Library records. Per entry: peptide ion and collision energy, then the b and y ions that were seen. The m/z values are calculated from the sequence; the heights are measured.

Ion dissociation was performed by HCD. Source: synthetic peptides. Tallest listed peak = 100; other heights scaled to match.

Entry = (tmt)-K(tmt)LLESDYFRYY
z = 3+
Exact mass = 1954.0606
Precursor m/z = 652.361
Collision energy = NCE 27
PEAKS
182.081/8 <y1>, 294.218/10 <b1(2+)>, 345.145/7 <y2>
350.760/15 <b2(2+)>, 407.302/26 <b3(2+)>, 471.823/28 <b4(2+)>
515.339/7 <b5(2+)>, 572.853/100 <b6(2+)>, 654.384/24 <b7(2+)>
727.918/7 <b8(2+)>, 811.377/34 <y5>, 1013.436/8 <y7>
1142.479/8 <y8>, 1255.563/4 <y9>

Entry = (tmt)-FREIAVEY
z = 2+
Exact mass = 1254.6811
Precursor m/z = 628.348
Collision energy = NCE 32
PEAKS
182.081/18 <y1>, 311.124/4 <y2>, 377.239/2 <b1>
388.237/8 <b4(2+)>, 423.755/34 <b5(2+)>, 473.290/36 <b6(2+)>
533.340/2 <b2>, 537.811/100 <b7(2+)>, 662.382/4 <b3>
775.466/5 <b4>, 846.503/26 <b5>, 879.457/3 <y7>
945.572/18 <b6>, 1074.615/12 <b7>

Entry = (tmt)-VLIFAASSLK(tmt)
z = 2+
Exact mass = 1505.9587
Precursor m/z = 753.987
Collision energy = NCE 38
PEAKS
329.239/95 <b1>, 376.276/46 <y1>, 442.323/100 <b2>
489.360/15 <y2>, 555.407/59 <b3>, 576.392/16 <y3>
663.424/25 <y4>, 702.475/26 <b4>, 734.461/26 <y5>
773.512/20 <b5>, 805.498/25 <y6>, 844.549/12 <b6>
931.581/6 <b7>, 952.567/32 <y7>, 1018.613/2 <b8>
1065.651/15 <y8>, 1178.735/16 <y9>

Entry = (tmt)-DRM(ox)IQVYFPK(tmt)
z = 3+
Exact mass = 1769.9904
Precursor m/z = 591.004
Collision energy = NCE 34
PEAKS
237.168/14 <y2(2+)>, 251.153/5 <b2(2+)>, 310.702/5 <y3(2+)>
324.670/2 <b3(2+)>, 345.197/5 <b1>, 376.276/16 <y1>
381.212/2 <b4(2+)>, 445.242/14 <b5(2+)>, 473.328/100 <y2>
494.776/13 <b6(2+)>, 501.298/1 <b2>, 576.308/21 <b7(2+)>
620.397/25 <y3>, 635.857/4 <y8(2+)>, 649.842/10 <b8(2+)>
713.908/2 <y9(2+)>, 783.460/14 <y4>, 882.529/5 <y5>
988.545/1 <b6>, 1010.587/1 <y6>, 1151.608/2 <b7>
1298.677/1 <b8>

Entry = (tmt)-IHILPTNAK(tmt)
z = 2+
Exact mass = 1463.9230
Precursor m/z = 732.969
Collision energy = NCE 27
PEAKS
343.254/57 <b1>, 480.313/43 <b2>, 561.845/29 <y8(2+)>
593.397/57 <b3>, 706.481/71 <b4>, 759.456/100 <y5>
872.540/43 <y6>, 1122.683/29 <y8>

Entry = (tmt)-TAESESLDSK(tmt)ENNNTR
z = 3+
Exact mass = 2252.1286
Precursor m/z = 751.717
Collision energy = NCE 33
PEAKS
175.119/10 <y1>, 276.167/2 <y2>, 331.218/10 <b1>
402.255/5 <b2>, 504.252/2 <y4>, 531.298/17 <b3>
552.802/2 <y7(2+)>, 596.318/100 <y8(2+)>, 618.295/13 <y5>
653.831/2 <y9(2+)>, 710.373/2 <y10(2+)>, 747.372/17 <b5>
753.889/21 <y11(2+)>, 818.428/12 <b11(2+)>, 834.404/9 <b6>
861.926/11 <y13(2+)>, 875.449/8 <b12(2+)>, 932.470/7 <b13(2+)>
947.488/4 <b7>, 961.966/11 <y15(2+)>, 989.492/5 <b14(2+)>
1040.016/22 <b15(2+)>, 1062.515/36 <b8>, 1191.628/2 <y8>
1306.655/2 <y9>

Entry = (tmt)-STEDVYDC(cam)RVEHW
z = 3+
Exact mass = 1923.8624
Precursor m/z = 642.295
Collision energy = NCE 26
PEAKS
205.097/25 <y1>, 342.156/15 <y2>, 443.703/100 <y6(2+)>
471.199/2 <y3>, 501.217/18 <y7(2+)>, 547.292/4 <b3>
582.748/9 <y8(2+)>, 632.282/30 <y9(2+)>, 662.319/45 <b4>
678.309/6 <b9(2+)>, 727.843/4 <b10(2+)>, 761.388/20 <b5>
792.364/42 <b11(2+)>, 860.894/42 <b12(2+)>, 886.399/3 <y6>
924.451/7 <b6>, 1001.426/10 <y7>, 1039.478/32 <b7>
1164.489/3 <y8>

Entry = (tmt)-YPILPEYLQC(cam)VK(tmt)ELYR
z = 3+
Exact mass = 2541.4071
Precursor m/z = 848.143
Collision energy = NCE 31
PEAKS
175.119/11 <y1>, 338.182/3 <y2>, 393.234/75 <b1>
451.266/8 <y3>, 469.287/1 <y5(2+)>, 490.286/3 <b2>
518.821/1 <y6(2+)>, 580.309/3 <y4>, 598.837/3 <y7(2+)>
603.370/11 <b3>, 662.866/3 <y8(2+)>, 716.454/30 <b4>
719.408/3 <y9(2+)>, 800.940/13 <y10(2+)>, 865.461/1 <y11(2+)>
913.987/42 <y12(2+)>, 937.567/4 <y5>, 942.550/14 <b6>
970.529/14 <y13(2+)>, 982.060/3 <b12(2+)>, 1027.071/3 <y14(2+)>
1036.635/3 <y6>, 1046.581/8 <b13(2+)>, 1075.598/100 <y15(2+)>
1103.123/5 <b14(2+)>, 1105.613/7 <b7>, 1184.655/9 <b15(2+)>
1196.666/7 <y7>, 1218.697/3 <b8>, 1324.724/7 <y8>
1346.756/1 <b9>, 1437.809/3 <y9>, 1600.872/1 <y10>
1826.967/10 <y12>, 1940.051/1 <y13>

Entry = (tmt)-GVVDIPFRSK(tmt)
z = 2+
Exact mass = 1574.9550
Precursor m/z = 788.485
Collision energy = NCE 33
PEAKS
287.192/10 <b1>, 376.276/15 <y1>, 386.260/23 <b2>
432.269/5 <y5(2+)>, 463.308/8 <y2>, 485.328/16 <b3>
488.811/98 <y6(2+)>, 557.335/6 <b8(2+)>, 600.355/100 <b4>
600.851/3 <b9(2+)>, 619.409/2 <y3>, 645.393/4 <y9(2+)>
713.440/18 <b5>, 863.530/30 <y5>, 976.614/66 <y6>
1091.641/8 <y7>, 1113.662/3 <b8>, 1190.709/11 <y8>
1289.778/5 <y9>

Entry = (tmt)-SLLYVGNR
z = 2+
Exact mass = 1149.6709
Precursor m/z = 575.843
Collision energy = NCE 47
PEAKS
175.119/59 <y1>, 289.162/6 <y2>, 317.202/70 <b1>
346.183/15 <y3>, 430.286/100 <b2>, 445.252/12 <y4>
543.370/98 <b3>, 608.315/9 <y5>, 706.434/25 <b4>
721.399/6 <y6>, 805.502/2 <b5>, 834.483/3 <y7>

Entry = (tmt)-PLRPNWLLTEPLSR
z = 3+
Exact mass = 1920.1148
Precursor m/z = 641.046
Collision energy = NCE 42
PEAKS
175.119/80 <y1>, 236.648/3 <y4(2+)>, 262.151/12 <y2>
298.708/12 <b3(2+)>, 327.223/1 <b1>, 375.235/4 <y3>
404.256/12 <b5(2+)>, 440.307/15 <b2>, 472.288/100 <y4>
497.295/20 <b6(2+)>, 553.837/35 <b7(2+)>, 601.330/8 <y5>
610.379/27 <b8(2+)>, 660.903/19 <b9(2+)>, 693.461/1 <b4>
702.378/24 <y6>, 725.424/25 <b10(2+)>, 773.951/3 <b11(2+)>
807.504/3 <b5>, 815.462/27 <y7>, 874.009/7 <b13(2+)>
928.546/8 <y8>, 993.583/3 <b6>, 1106.667/3 <b7>
1114.625/3 <y9>, 1325.721/9 <y11>, 1449.842/2 <b10>

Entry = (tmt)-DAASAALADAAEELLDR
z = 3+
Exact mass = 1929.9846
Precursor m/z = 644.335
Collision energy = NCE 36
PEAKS
175.119/16 <y1>, 290.146/8 <y2>, 403.230/8 <y3>
416.234/2 <b2>, 487.271/5 <b3>, 516.314/10 <y4>
574.303/12 <b4>, 645.341/57 <b5>, 716.378/100 <b6>
774.399/20 <y6>, 829.462/10 <b7>, 845.436/27 <y7>
900.499/2 <b8>, 916.473/19 <y8>, 1015.526/5 <b9>
1031.500/30 <y9>, 1102.537/17 <y10>, 1215.622/2 <y11>

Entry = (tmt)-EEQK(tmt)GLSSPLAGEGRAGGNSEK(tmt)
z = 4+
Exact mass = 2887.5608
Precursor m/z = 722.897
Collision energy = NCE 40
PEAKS
359.213/63 <b1>, 376.276/94 <y1>, 487.290/39 <b4(2+)>
488.255/65 <b2>, 505.318/24 <y2>, 515.800/90 <b5(2+)>
524.291/8 <y8(2+)>, 552.802/100 <y9(2+)>, 572.342/61 <b6(2+)>
592.350/41 <y3>, 615.858/69 <b7(2+)>, 617.323/18 <y10(2+)>
659.374/98 <b8(2+)>, 666.706/12 <b15(3+)>, 681.352/33 <y12(2+)>
706.393/18 <y4>, 707.901/14 <b9(2+)>, 737.894/27 <y13(2+)>
758.425/8 <y19(3+)>, 763.415/20 <y5>, 764.443/45 <b10(2+)>
786.421/73 <y14(2+)>, 795.424/8 <b20(3+)>, 799.961/31 <b11(2+)>
801.112/14 <y20(3+)>, 820.436/61 <y6>, 828.472/24 <b12(2+)>
829.937/27 <y15(2+)>, 838.438/12 <b21(3+)>, 844.126/10 <y21(3+)>
873.453/57 <y16(2+)>, 891.473/55 <y7>, 892.993/20 <b13(2+)>
921.504/16 <b14(2+)>, 929.995/24 <y17(2+)>, 958.505/41 <y18(2+)>
973.572/6 <b4>, 1030.593/16 <b5>, 1104.596/12 <y9>
1290.660/39 <y11>, 1317.741/12 <b8>, 1361.697/8 <y12>
1571.834/16 <y14>, 1745.898/10 <y16>

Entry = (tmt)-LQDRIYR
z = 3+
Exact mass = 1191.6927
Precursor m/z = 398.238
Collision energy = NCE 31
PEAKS
175.119/45 <y1>, 226.137/4 <y3(2+)>, 304.187/100 <y4(2+)>
338.182/56 <y2>, 343.254/37 <b1>, 361.701/5 <y5(2+)>
371.724/44 <b4(2+)>, 425.730/15 <y6(2+)>, 428.266/15 <b5(2+)>
451.266/49 <y3>, 471.313/21 <b2>, 509.798/29 <b6(2+)>
586.340/53 <b3>, 607.367/3 <y4>